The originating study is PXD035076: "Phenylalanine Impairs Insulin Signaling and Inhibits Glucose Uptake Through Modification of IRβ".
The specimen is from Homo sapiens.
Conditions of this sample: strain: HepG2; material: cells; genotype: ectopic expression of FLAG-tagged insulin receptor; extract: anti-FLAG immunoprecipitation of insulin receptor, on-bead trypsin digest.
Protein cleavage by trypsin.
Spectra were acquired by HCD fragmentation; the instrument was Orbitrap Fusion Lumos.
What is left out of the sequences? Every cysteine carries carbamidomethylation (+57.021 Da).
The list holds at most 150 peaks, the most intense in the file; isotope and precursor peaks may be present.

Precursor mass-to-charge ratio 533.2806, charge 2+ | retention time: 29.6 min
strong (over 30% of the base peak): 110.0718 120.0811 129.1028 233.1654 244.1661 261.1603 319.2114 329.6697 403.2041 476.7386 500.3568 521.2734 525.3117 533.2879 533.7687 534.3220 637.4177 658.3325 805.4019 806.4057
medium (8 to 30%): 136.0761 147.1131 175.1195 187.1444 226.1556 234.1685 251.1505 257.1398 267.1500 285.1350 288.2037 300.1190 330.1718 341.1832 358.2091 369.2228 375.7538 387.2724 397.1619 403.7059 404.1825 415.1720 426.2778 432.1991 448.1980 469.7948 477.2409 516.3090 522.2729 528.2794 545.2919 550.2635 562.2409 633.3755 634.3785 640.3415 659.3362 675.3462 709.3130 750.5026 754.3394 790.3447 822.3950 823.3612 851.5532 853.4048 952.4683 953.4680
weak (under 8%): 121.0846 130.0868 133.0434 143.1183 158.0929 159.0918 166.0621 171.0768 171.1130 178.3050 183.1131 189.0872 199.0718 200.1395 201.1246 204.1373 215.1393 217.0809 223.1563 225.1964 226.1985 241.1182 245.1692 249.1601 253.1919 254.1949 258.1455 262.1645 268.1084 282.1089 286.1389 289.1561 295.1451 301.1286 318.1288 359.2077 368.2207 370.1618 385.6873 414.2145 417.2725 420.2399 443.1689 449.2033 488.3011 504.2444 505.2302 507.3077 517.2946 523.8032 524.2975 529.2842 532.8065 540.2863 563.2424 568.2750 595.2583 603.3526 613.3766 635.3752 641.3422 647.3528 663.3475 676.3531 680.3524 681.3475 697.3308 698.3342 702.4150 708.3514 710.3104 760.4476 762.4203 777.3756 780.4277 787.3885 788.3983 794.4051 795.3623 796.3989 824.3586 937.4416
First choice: LFFHYNPK
Estimated probability: 99%
Runners-up: nothing close
Molecular formula: C54H72N12O11
Theoretical neutral mass: 1064.5444 Da
Share of listed intensity explained: 53%
Bond coverage: 7 of 7
Annotated peaks:
147.1131,y1
244.1661,y2
358.2091,y3
521.2734,y4
658.3325,y5
329.6697,y5^2+
805.4019,y6
403.2041,y6^2+
952.4683,y7
476.7386,y7^2+
261.1603,b2
545.2919,b4
708.3514,b5
822.3950,b6
129.1028,y1-H2O
130.0868,y1-NH3
226.1556,y2-H2O
341.1832,y3-NH3
504.2444,y4-NH3
233.1654,a2
517.2946,a4
680.3524,a5
794.4051,a6
257.1398,FH-CO internal
267.1500,FF-CO internal
285.1350,FH internal
295.1451,FF internal
301.1286,HY internal
415.1720,HYN internal
448.1980,FHY internal
562.2409,FHYN internal
110.0718,imm(H)
120.0811,imm(F)
136.0761,imm(Y)
121.0846,imm(F) iso1
234.1685,a2 iso1
245.1692,y2 iso1
258.1455,FH-CO internal iso1
262.1645,b2 iso1
286.1389,FH internal iso1
330.1718,y5^2+ iso1
403.7059,y6^2+ iso1
449.2033,FHY internal iso1
477.2409,y7^2+ iso1
522.2729,y4 iso1
563.2424,FHYN internal iso1
659.3362,y5 iso1
806.4057,y6 iso1
953.4680,y7 iso1